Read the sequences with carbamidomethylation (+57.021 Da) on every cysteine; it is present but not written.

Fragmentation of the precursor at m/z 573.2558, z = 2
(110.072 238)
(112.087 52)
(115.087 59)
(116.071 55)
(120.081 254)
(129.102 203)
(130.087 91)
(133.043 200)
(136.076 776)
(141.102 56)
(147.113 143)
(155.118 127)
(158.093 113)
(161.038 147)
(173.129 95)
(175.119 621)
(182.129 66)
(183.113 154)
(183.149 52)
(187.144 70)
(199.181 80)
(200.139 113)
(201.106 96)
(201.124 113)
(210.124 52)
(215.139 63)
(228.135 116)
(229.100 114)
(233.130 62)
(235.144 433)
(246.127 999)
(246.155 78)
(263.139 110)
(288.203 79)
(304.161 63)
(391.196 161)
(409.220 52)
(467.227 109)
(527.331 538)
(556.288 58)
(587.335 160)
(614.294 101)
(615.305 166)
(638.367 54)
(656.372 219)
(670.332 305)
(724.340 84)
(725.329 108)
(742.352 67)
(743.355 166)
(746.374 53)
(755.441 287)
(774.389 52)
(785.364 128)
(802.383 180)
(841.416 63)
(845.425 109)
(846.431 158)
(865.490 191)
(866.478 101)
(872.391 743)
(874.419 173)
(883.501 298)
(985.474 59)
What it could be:
1. CISDNFYAR - confident, 99%
Modifications: only the fixed ones
Theoretical neutral mass: 1144.4971 Da
Bonds covered: 8 of 8
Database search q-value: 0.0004
Peaks accounted for: 175.119 = y1, 246.155 = y2, 409.220 = y3, 556.288 = y4, 670.332 = y5, 785.364 = y6, 872.391 = y7, 985.474 = y8, 158.093 = y1-NH3, 133.043 = a1, 246.127 = a2, 112.087 = immonium R-NH3, 120.081 = immonium F, 136.076 = immonium Y

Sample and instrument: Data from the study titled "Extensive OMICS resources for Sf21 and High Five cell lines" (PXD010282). Species listed for the study: Spodoptera frugiperda and Trichoplusia ni. Experimental condition: strain: Sf21; material: cells; extract: tryptic peptides, high pH reversed-phase prefractionated; method: MaxQuant Andromeda peak list, HCD FTMS. The peptides come from proteins digested with trypsin. Note that fragments of known charge are reported as if singly charged.